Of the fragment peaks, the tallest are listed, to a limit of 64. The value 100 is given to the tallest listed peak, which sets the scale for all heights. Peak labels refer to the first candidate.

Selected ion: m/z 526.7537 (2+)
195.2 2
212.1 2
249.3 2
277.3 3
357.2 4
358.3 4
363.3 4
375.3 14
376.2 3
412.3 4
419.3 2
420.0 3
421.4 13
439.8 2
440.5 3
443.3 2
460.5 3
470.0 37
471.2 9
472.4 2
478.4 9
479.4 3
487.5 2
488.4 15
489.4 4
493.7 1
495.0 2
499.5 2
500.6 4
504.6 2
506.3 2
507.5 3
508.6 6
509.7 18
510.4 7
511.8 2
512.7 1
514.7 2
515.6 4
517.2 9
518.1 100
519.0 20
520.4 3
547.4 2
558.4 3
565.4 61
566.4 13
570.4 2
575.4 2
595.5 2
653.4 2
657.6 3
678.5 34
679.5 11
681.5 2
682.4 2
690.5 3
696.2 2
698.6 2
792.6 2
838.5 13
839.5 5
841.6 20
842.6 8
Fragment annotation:
  363.3 y3 +STR
  478.4 y4 +D
  565.4 y5 +S
  678.5 y6 +L
  841.6 y7 +Y
  421.4 y7^2
  470.0 y8^2 +P
  212.1 b2 +NP
  375.3 b3 +Y
  488.4 b4 +L
  575.4 b5 +S
  690.5 b6 +D
  357.2 b3-H2O
  358.3 b3-NH3
  558.4 b5-NH3
  518.1 parent-H2O^2
  376.2 b3 iso1
  479.4 y4 iso1
  489.4 b4 iso1
  566.4 y5 iso1
  679.5 y6 iso1
  842.6 y7 iso1
Plausible peptides:
1) NPYLSDSTR, 0.99
PTMs: none
Calculated mass: 1051.4934 Da
Explained intensity: 69%
Cleavages seen: 6 of 8
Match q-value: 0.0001
Measured neutral mass: 1051.493 Da

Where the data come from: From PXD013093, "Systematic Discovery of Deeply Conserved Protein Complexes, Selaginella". The material is from Selaginella moellendorffii. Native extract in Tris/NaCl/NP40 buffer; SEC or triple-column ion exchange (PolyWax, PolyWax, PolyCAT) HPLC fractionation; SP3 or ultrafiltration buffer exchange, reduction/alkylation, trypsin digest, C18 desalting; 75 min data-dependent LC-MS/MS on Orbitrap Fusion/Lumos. Digestion was done with trypsin. Mass spectrometer: Orbitrap Fusion Lumos. MS2 resolution: low (0.5 m/z tolerance).